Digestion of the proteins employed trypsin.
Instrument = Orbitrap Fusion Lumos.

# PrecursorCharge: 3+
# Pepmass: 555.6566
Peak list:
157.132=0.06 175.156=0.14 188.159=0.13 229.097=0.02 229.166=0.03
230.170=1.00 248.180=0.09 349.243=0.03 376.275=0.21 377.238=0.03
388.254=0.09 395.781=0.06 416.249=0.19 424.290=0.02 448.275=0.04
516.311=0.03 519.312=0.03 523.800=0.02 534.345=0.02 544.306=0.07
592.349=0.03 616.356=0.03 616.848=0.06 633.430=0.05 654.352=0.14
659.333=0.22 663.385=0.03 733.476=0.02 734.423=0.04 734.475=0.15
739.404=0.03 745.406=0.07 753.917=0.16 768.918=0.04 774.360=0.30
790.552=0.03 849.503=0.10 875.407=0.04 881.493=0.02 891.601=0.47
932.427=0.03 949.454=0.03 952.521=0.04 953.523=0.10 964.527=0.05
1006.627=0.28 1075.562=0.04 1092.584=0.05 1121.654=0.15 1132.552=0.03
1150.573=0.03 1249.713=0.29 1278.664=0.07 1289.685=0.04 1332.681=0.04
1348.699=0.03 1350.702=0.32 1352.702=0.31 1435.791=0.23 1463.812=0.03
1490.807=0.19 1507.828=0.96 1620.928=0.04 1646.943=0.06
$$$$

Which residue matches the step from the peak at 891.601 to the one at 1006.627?
The match is aspartate (D): gap 115.026, residue mass 115.027.

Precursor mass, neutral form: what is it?
The calculation (m/z − 1.00728) × 3 returns 1663.948 Da.

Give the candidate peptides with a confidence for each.
[+229.1629]-WQDDTGK[+229.1629]K[+229.1629], high

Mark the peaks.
[(230.170, "intact tag"), (891.601, "y4+"), (774.360, "b4+"), (1249.713, "y7+"), (1006.627, "y5+"), (659.333, "b3+"), (376.275, "y1+"), (416.249, "b1+"), (1121.654, "y6+"), (388.254, "a1+"), (544.306, "b2+"), (616.848, "y7-NH3++"), (395.781, "y3++"), (875.407, "b5+"), (1289.685, "b7+"), (516.311, "a2+"), (932.427, "b6+"), (616.356, "y7-H2O++"), (790.552, "y3+")]

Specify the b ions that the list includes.
b1, b2, b3, b4, b5, b6 and b7.

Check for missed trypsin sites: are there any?
The count is 1, after K7.